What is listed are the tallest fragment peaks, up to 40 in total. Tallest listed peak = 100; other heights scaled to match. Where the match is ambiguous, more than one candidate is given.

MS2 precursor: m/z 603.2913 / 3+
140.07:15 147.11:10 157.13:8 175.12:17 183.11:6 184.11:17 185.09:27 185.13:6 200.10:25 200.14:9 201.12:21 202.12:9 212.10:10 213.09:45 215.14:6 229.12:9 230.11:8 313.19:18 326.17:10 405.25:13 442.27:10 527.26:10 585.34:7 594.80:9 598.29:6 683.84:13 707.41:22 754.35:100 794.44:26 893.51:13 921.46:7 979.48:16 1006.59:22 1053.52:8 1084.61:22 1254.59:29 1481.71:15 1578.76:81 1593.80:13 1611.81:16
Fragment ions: 175.12 y1 +R | 754.35 y5 | 1053.52 y8 +NGK | 527.26 y8²⁺ | 683.84 y11²⁺ +LAE | 1481.71 y12 +D | 1578.76 y13 +P | 230.11 b2 +QT | 921.46 y7-H2O | 212.10 b2-H2O | 213.09 b2-NH3 | 202.12 a2 | 157.13 internal LA-CO | 185.13 internal LA | 201.12 internal DL-CO | 229.12 internal DL | 326.17 internal PDL
Suggested sequence: QTPDLAENGKPW[+31.9898]TYR
Chance of being right: 35%
Neutral mass: 1806.852 Da

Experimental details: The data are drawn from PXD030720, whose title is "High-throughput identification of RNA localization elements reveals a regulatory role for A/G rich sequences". Sample source (organism): Mus musculus. The digesting enzyme was trypsin. For these measurements the instrument was Q Exactive HF. Where isotope peaks gave a fragment's charge, it was converted to its singly charged m/z.